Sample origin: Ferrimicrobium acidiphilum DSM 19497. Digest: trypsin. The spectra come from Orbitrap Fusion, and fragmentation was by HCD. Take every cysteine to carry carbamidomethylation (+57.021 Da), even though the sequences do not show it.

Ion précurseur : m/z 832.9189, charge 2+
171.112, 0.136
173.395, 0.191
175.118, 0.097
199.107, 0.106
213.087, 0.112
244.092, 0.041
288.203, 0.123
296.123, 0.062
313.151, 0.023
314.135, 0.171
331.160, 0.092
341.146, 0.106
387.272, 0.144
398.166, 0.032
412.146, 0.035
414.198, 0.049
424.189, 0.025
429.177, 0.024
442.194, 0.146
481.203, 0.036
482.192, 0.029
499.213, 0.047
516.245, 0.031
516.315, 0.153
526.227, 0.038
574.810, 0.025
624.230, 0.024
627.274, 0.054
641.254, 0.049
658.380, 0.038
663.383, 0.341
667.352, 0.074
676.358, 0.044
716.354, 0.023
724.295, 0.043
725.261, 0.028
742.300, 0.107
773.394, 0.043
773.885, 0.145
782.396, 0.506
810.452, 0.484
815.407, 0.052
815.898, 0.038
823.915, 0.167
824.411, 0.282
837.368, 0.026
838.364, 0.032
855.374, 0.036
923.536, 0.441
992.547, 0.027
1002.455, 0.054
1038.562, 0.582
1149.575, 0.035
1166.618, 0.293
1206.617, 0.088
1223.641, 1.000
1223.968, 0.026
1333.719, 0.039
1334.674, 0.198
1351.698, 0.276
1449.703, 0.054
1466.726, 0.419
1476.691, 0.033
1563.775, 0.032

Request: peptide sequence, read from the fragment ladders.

Taking the precursor at m/z 832.9189 with its charge of 2+, we get a neutral mass of 1663.823 Da.

The y ladder begins at 19.018 (water plus a proton) and is read from the C-terminus:
y1 175.118: +156.100 = R
y2 288.203: +113.085 = L/I
y3 387.272: +99.069 = V
y4 516.315: +129.043 = E
y5 663.383: +147.068 = F
y6 810.452: +147.069 = F
y7 923.536: +113.084 = L/I
y8 1038.562: +115.026 = D
y9 1166.618: +128.056 = Q
y10 1223.641: +57.023 = G
y11 1351.698: +128.057 = Q
y12 1466.726: +115.028 = D
y13 1563.775: +97.049 = P
What remains between the final y ion and the whole peptide (MH+)? 101.06 = T

Stepping through the b ions from the N-terminus, beginning from a proton (1.007):
b2 199.107: +198.100 = possibly P + T
b3 314.135: +115.028 = D
b4 442.194: +128.059 = Q
b5 499.213: +57.019 = G
b6 627.274: +128.061 = Q
b7 742.300: +115.026 = D
b9 1002.455: +260.155 = possibly F + L/I

This spectrum was matched to TPDQGQDLFFEVLR, which has a computed mass of 1663.821 Da. The mass differences alone cannot distinguish L from I.

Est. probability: 99%
Annotation:
- 175.118: y1
- 288.203: y2
- 387.272: y3
- 516.315: y4
- 663.383: y5
- 810.452: y6
- 923.536: y7
- 1038.562: y8
- 1166.618: y9
- 1223.641: y10
- 1351.698: y11
- 676.358: y11++
- 1466.726: y12
- 1563.775: y13
- 782.396: y13++
- 199.107: b2
- 314.135: b3
- 442.194: b4
- 499.213: b5
- 627.274: b6
- 742.300: b7
- 1002.455: b9
- 574.810: y9-H2O++
- 1206.617: y10-NH3
- 1334.674: y11-NH3
- 667.352: y11-H2O++
- 1449.703: y12-NH3
- 773.394: y13-H2O++
- 773.885: y13-NH3++
- 296.123: b3-H2O
- 481.203: b5-H2O
- 482.192: b5-NH3
- 724.295: b7-H2O
- 837.368: b8-H2O
- 838.364: b8-NH3
- 171.112: a2
- 414.198: a4
- 823.915: p-H2O++
- 824.411: p-NH3++
- 213.087: internal-PD
- 244.092: internal-DQ
- 341.146: internal-PDQ
- 398.166: internal-PDQG
- 424.189: internal-FFE
- 526.227: internal-PDQGQ
- 641.254: internal-PDQGQD